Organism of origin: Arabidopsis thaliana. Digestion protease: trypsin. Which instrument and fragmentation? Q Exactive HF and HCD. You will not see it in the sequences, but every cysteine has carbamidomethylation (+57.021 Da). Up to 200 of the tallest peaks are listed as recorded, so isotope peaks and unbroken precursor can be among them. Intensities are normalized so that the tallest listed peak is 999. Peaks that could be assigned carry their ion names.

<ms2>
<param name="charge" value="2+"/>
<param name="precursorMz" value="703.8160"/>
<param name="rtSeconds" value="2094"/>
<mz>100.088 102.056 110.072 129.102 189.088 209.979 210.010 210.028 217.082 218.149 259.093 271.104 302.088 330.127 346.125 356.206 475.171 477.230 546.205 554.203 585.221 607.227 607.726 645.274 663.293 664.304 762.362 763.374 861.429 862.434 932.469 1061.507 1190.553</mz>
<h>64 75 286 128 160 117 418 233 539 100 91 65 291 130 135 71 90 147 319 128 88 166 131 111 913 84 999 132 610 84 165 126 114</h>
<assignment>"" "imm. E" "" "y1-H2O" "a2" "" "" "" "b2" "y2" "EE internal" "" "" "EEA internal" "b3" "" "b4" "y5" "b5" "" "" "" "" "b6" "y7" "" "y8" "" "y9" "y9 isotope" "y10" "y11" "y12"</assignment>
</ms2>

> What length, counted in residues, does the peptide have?
The peptide has 14 residues.

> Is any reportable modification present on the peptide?
Nope.

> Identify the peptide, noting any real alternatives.
SEEEAVVGEGSDAK
Reliability: high
Close rivals: none

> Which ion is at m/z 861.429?
Peak at m/z 861.429, assigned y9: the last 9 residues (VVGEGSDAK), charge 1+.

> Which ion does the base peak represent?
The annotation at m/z 762.362 is y8, which stands for the last 8 residues (VGEGSDAK), charge 1+.

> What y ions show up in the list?
y2, y5, y7, y8, y9, y10, y11 and y12.